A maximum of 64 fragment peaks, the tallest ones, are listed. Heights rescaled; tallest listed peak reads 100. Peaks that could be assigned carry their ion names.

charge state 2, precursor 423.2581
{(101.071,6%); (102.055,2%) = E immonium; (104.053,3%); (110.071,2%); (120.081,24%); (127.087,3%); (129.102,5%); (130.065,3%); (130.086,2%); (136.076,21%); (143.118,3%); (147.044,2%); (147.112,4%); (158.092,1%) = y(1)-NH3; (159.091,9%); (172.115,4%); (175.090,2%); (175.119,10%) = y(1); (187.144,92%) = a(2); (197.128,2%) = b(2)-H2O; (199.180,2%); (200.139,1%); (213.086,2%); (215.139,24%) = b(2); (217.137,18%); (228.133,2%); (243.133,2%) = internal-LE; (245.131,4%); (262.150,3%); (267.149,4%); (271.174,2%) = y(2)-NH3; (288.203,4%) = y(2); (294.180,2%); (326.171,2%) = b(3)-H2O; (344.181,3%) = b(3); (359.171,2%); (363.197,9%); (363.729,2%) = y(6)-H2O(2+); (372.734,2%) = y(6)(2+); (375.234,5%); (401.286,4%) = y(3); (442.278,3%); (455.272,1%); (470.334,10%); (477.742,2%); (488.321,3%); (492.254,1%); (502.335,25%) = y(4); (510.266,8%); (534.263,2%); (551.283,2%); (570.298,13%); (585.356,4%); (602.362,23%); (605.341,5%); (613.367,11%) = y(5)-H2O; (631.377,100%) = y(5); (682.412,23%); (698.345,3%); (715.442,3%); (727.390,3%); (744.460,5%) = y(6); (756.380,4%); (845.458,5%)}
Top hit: TLETLIR [0.60]; else TLETLLR [0.35]
Mass alone cannot separate the I and L versions.

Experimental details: The material is from Homo sapiens. Conditions of this sample: strain: HCT116; material: cells; treatment: DSP crosslinking; extract: immunoprecipitation, on-bead tryptic digest. The peptides come from proteins digested with trypsin. These spectra were measured on Q Exactive Plus. Peaks come from MaxQuant's processed lists, in which most multiply charged fragments are given as 1+.